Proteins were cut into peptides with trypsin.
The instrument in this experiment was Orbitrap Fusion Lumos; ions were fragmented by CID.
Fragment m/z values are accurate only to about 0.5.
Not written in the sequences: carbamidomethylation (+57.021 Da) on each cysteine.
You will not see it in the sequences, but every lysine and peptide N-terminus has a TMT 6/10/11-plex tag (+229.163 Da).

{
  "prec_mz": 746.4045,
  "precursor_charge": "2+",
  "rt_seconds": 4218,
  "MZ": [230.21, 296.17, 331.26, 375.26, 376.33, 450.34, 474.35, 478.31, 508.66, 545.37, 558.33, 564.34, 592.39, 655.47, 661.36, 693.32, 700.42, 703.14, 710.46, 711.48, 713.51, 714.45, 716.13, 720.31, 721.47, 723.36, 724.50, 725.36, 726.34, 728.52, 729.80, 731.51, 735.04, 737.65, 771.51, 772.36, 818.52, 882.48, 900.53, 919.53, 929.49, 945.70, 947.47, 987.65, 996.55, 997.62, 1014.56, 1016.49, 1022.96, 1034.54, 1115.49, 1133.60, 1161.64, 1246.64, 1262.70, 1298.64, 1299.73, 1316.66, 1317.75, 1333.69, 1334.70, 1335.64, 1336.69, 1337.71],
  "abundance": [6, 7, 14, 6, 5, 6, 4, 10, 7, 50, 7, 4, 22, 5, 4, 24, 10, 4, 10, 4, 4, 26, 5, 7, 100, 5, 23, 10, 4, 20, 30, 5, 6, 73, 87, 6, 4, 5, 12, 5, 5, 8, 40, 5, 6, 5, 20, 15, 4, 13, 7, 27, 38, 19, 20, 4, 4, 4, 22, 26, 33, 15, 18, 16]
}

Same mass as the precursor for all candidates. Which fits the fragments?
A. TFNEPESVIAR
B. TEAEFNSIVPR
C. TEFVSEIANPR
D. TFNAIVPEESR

A
Matched b and y fragment ions: 16 for A, 3 for B, 3 for C and 9 for D.

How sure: 99%
Peak identities:
331.26,b1
450.34,a2
478.31,b2
545.37,y5
564.34,a3
592.39,b3
693.32,a4
721.47,b4
737.65,precursor-H2O^2
771.51,y7
772.36,y7 isotope
818.52,b5
882.48,y8-H2O
900.53,y8
919.53,a6
929.49,b6-H2O
947.47,b6
996.55,y9-H2O
1014.56,y9
1016.49,b7-H2O
1034.54,b7
1133.60,b8
1161.64,y10
1246.64,b9
1317.75,b10